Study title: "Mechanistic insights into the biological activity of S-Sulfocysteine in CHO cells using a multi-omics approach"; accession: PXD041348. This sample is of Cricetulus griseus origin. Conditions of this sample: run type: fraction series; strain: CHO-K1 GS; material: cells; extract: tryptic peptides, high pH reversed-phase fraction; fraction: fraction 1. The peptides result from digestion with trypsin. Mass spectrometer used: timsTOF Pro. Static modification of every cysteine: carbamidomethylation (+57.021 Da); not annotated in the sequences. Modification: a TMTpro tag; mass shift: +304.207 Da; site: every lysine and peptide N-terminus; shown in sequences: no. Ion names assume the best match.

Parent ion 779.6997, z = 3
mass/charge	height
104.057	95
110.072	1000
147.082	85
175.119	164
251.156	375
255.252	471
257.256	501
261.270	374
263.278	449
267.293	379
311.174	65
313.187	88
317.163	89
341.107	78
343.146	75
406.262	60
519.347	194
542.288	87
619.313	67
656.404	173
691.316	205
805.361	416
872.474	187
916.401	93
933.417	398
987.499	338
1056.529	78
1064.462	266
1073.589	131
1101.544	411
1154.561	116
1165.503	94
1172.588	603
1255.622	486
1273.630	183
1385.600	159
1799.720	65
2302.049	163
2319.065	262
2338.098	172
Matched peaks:
175.119	y1+
691.316	y6+
805.361	y7+
933.417	y8+
1064.462	y9+
1165.503	y10+
406.262	b1+
519.347	b2+
656.404	b3+
872.474	b5+
987.499	b6+
1101.544	b7+
1172.588	b8+
1273.630	b9+
916.401	y8-NH3+
1154.561	b8-H2O+
1255.622	b9-H2O+
110.072	H immonium
Proposed peptides:
1) TLHTDDNATMQNGGECLR	99%
Modifications: only the fixed ones; Error: -1.6 ppm; Backbone bonds with an ion: 12 of 17; Neutral mass: 2336.077 Da; Stretches of unproven order: T4-D5, G13-L17